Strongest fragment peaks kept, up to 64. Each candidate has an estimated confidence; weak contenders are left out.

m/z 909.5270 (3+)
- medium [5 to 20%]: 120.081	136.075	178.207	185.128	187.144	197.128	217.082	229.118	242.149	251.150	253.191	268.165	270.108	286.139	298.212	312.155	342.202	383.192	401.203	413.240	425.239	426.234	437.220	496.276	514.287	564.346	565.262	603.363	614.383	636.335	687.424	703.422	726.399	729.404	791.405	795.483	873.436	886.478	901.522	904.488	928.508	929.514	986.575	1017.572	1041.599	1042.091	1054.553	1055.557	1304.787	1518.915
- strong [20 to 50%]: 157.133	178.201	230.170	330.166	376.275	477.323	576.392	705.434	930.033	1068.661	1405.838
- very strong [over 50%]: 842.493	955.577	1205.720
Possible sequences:
1) ALLDTLQLGPDALTVHLIHEVTK(tmt) (near certain)
Chemical formula: C121[13C]4H209N30[15N]O36
Calculated monoisotopic mass: 2725.5581 Da
Precursor mass error: +0.4 ppm
From protein: Neutral alpha-glucosidase AB (Ganab, Q8BHN3)
Residues: 62-84
Organism: Mus musculus
Neutral mass: 2725.559 Da
Order taken from the database: A1-L2, L6-Q7, P10-D11
Peak identities: 157.133 is a2, 185.128 is b2, 217.082 is int(DT), 229.118 is int(LD), 230.170 is whole tag, 242.149 is int(LQ), 251.150 is int(HL), 268.165 is int(LGP), 270.108 is int(GPD), 298.212 is b3, 312.155 is int(LDT-H2O), 330.166 is int(LDT), 342.202 is int(LLD), 376.275 is y1, 383.192 is int(LGPD), 401.203 is int(DALT), 413.240 is b4, 477.323 is y2, 496.276 is b5-H2O, 514.287 is b5, 576.392 is y3, 603.363 is y8^2, 687.424 is y4-H2O, 703.422 is y10^2, 705.434 is y4, 795.483 is y12^2, 842.493 is y5, 901.522 is y14^2, 930.033 is y15^2, 955.577 is y6, 986.575 is y16^2, 1041.599 is y17-H2O^2, 1042.091 is y17-NH3^2, 1068.661 is y7, 1205.720 is y8, 1304.787 is y9, 1405.838 is y10, 1518.915 is y11

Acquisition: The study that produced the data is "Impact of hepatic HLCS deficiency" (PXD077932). The biological source of the sample is Mus musculus. Experimental condition: run type: fraction series; material: liver; genotype: Hlcs floxed; time: 24 h fasted; tmt mix: eGFP-injected control and iCre-injected Hlcs liver knockout; fraction: 8. The sample was digested using trypsin. The instrument in this experiment was Orbitrap Fusion Lumos; ions were fragmented by HCD.